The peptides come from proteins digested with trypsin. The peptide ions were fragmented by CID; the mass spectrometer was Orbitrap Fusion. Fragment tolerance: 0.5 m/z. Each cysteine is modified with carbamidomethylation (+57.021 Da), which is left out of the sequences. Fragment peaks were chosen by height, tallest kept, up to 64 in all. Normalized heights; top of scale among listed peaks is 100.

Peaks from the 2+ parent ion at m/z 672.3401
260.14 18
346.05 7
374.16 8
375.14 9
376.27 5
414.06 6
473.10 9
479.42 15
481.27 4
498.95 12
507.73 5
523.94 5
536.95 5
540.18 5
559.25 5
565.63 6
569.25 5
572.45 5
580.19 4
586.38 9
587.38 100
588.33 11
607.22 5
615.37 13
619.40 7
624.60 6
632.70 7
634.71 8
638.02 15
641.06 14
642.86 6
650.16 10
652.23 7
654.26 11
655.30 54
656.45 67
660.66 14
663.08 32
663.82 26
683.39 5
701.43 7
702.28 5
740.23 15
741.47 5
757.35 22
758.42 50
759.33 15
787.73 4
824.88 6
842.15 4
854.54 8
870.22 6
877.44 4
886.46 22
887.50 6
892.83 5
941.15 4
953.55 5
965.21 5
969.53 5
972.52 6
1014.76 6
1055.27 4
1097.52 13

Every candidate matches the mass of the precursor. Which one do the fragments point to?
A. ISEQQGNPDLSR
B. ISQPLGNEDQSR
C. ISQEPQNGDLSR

It is A, ISEQQGNPDLSR. How many b and y ions match? 14 for A, 4 for B and 7 for C.

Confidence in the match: 99%
Fragment assignments:
ion	m/z
y5	587.38
y7	758.42
prec-H2O++	663.08
y8	886.46
b7	757.35
y7 M+1	759.33
a6	615.37
y9-H2O++	498.95
y5 M+1	588.33
b5	586.38
y3	375.14
b8	854.54
y6	701.43
y8 M+1	887.50
y9++	507.73
y6-H2O	683.39
y10++	572.45
b9	969.53